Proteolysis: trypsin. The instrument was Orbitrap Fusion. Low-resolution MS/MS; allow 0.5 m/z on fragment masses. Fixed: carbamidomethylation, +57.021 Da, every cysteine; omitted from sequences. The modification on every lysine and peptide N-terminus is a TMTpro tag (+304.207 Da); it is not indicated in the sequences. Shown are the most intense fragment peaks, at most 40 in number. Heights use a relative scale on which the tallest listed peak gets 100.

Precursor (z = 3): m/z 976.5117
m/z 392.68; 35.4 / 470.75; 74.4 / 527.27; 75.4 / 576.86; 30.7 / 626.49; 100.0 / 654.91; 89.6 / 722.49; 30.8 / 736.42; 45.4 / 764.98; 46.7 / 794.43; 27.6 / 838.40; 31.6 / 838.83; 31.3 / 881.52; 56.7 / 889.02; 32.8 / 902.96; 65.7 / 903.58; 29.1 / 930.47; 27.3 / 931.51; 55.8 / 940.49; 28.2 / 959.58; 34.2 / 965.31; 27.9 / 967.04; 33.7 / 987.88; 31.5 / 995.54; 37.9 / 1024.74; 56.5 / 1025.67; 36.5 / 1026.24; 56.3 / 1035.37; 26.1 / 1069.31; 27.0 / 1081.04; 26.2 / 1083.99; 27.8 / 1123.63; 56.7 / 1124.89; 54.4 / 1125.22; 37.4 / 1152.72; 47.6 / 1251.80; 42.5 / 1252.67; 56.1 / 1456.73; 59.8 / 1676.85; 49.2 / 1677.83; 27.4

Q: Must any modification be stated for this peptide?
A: None.

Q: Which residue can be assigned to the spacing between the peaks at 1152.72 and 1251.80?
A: The gap comes to 99.08. The residue that fits is valine (V), residue mass 99.07.

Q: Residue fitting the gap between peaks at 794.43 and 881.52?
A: Taking the difference yields 87.09, in agreement with serine (S), residue mass 87.03.

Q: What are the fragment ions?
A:
| m/z | ion |
|---|---|
| 392.68 | b4^2 |
| 470.75 | b6^2 |
| 527.27 | b7^2 |
| 576.86 | b8^2 |
| 626.49 | b9^2 |
| 654.91 | b10^2 |
| 736.42 | b11^2 |
| 764.98 | b12^2 |
| 794.43 | y4 |
| 838.40 | b13^2 |
| 881.52 | y5 |
| 902.96 | b14^2 |
| 931.51 | b15^2 |
| 940.49 | b6 |
| 967.04 | b16^2 |
| 995.54 | y6 |
| 1035.37 | y17-H2O^2 |
| 1123.63 | y8 |
| 1124.89 | b19^2 |
| 1152.72 | b8 |
| 1251.80 | b9 |
| 1252.67 | y9 |
| 1456.73 | y11 |
| 1676.85 | y13 |
| 1677.83 | y13 isotope |

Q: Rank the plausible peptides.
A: {"NLDHGVLVVGYGFEGANSDNNK": "high"}

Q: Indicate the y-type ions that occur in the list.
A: y4, y5, y6, y8, y9, y11 and y13.

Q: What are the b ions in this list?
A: b4, b6, b7, b8, b9, b10, b11, b12, b13, b14, b15, b16 and b19.